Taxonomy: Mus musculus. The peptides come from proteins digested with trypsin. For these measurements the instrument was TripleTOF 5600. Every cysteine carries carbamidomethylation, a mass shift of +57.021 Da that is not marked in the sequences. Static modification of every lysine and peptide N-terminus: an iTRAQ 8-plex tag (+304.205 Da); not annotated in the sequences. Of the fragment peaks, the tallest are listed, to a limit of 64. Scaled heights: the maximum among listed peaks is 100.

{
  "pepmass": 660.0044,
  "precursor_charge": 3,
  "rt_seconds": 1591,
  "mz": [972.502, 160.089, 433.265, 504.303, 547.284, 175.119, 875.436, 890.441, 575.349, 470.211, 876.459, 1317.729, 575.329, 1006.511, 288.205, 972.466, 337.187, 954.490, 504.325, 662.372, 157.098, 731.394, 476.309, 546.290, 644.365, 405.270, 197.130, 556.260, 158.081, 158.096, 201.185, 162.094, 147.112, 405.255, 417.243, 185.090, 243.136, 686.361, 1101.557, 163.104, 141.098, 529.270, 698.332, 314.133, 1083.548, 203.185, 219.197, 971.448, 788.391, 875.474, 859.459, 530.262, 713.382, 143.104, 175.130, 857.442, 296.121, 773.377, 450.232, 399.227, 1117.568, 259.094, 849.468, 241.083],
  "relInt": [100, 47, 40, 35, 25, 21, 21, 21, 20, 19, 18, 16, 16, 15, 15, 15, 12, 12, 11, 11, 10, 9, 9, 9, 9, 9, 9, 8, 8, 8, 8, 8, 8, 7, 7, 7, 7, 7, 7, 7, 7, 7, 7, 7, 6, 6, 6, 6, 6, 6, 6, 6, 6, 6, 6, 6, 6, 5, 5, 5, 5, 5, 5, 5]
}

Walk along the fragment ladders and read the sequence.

For precursor m/z 660.0044 and charge 3+: neutral mass 1976.991 Da.

y ladder as read from the C-terminus, with water plus a proton (19.018) as the base:
y1 175.119: +156.101 = R
y2 288.205: +113.086 = L/I
y3 417.243: +129.038 = E
y4 546.290: +129.047 = E
y(n) 875.436: +329.146 = an unassigned stretch
y(n) 972.502: +97.066 = P
y(n) 1101.557: +129.055 = E
MH+ exceeds the last y ion by 876.44, corresponding to an unassigned stretch

b ladder as read from the N-terminus, with a proton (1.007) as the base:
b1 433.265: +432.258 = Q with the terminal +304.21
b2 504.303: +71.038 = A
b3 575.349: +71.046 = A
b4 662.372: +87.023 = S
b(n) 1006.511: +344.139 = an unassigned stretch

From b 662.372, y 1101.557 and the neutral mass: 215.08 = a gap, perhaps N + T, or Q + S

These steps get as far as QAAS<215.08>EP<329.146>EELR, leaving the gaps open. Mass does not tell L from I, so L stands for either.

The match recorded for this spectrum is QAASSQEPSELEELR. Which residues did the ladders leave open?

215.08 = SQ (calculated 215.091)
329.146 = SEL (calculated 329.159)
The whole peptide comes to 1976.996 Da, against 1976.991 measured.

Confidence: very high, 99%
Annotation: 175.119 y1, 241.083 EE-H2O internal, 243.136 EL internal, 259.094 EE internal, 288.205 y2, 314.133 EPS internal, 405.270 a1, 417.243 y3, 433.265 b1, 476.309 a2, 504.303 b2, 529.270 y4-NH3, 546.290 y4, 556.260 PSELE internal, 575.349 b3, 644.365 b4-H2O, 662.372 b4, 731.394 b5-H2O, 773.377 y14(2+), 857.442 y7-H2O, 859.459 b6-H2O, 875.436 y7, 954.490 y8-H2O, 972.502 y8, 1006.511 b7, 1083.548 y9-H2O, 1101.557 y9